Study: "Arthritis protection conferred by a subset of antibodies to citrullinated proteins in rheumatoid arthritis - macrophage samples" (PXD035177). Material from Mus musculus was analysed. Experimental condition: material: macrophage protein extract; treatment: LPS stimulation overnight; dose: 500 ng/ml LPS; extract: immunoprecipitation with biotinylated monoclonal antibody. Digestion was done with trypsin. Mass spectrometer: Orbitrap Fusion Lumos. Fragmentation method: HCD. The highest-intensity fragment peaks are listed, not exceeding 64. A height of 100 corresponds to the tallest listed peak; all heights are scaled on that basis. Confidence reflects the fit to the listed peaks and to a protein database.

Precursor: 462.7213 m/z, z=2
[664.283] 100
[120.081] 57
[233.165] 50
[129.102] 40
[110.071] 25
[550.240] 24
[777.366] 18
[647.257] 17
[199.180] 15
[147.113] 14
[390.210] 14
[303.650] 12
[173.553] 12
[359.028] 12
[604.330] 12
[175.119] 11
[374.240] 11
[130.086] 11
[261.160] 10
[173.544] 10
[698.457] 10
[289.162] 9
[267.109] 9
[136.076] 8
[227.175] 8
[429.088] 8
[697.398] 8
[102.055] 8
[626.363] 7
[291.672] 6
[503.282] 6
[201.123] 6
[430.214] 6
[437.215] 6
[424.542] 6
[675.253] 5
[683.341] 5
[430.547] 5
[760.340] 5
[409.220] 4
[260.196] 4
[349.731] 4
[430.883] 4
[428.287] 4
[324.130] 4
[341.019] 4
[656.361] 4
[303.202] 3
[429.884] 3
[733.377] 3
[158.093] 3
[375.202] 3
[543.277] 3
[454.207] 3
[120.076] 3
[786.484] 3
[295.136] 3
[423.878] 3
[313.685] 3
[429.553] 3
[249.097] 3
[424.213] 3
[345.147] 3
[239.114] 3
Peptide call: FLNC[+57.0215]TGGR (near certain)
Elemental formula: C38H61N13O12S
Calculated mass: 923.4283 Da
Bond coverage: 6 of 7
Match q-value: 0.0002
Species: Mus musculus
Order not shown by the fragments: none
Assigned peaks: 664.283 = y(6); 120.081 = immonium F; 233.165 = a(2); 550.240 = y(5); 777.366 = y(7); 647.257 = y(6)-NH3; 390.210 = y(4); 175.119 = y(1); 261.160 = b(2); 289.162 = y(3); 267.109 = y(5)-NH3++; 760.340 = y(7)-NH3; 324.130 = y(6)-NH3++; 158.093 = y(1)-NH3; 375.202 = b(3); 454.207 = p-NH3++
Another precursor seems to contribute: IKVAEDETEAGVK [z=3] - 147.113 = y(1); 303.202 = y(3); 374.240 = y(4); 503.282 = y(5); 604.330 = y(6); 656.361 = b(6); 733.377 = y(7)